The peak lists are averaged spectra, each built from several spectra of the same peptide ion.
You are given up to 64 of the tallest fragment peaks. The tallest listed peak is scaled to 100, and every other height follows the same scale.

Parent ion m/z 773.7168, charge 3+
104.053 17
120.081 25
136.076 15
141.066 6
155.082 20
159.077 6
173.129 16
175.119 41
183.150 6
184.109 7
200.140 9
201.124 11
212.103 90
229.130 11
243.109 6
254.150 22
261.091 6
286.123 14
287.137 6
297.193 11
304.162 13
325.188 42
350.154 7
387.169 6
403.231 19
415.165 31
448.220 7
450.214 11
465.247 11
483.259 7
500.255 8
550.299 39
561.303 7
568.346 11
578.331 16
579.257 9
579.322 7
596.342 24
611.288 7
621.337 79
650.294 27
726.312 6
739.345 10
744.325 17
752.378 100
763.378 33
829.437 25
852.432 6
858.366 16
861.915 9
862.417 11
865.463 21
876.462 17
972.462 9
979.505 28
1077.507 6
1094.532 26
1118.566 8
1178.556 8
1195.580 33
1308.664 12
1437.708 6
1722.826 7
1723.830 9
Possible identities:
1. GTLPN(deam)IPGMELTDNLMAFVER, probability 0.99
PTMs: deamidation on N5; Theoretical neutral mass: 2318.1287 Da
Assigned peaks: 752.378 -> y6; 621.337 -> y5; 175.119 -> y1; 550.299 -> y4; 1195.580 -> y10; 415.165 -> internal PGME; 979.505 -> y8; 1094.532 -> y9; 120.081 -> imm(F); 254.150 -> b3-H2O; 865.463 -> y7; 155.082 -> internal PG; 403.231 -> y3; 104.053 -> imm(M); 286.123 -> internal PGM; 304.162 -> y2; 1308.664 -> y11; 862.417 -> y15(2+) iso1; 861.915 -> y15(2+); 1723.830 -> y15 iso1; 1178.556 -> y10-NH3; 1722.826 -> y15; 611.288 -> internal PN(deam)IPGM; 350.154 -> internal MAF; 1077.507 -> y9-NH3; 1437.708 -> y12; 287.137 -> y2-NH3; 159.077 -> b2; 141.066 -> b2-H2O; 261.091 -> internal ME

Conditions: The sample material stems from Escherichia coli. Fragmented by HCD.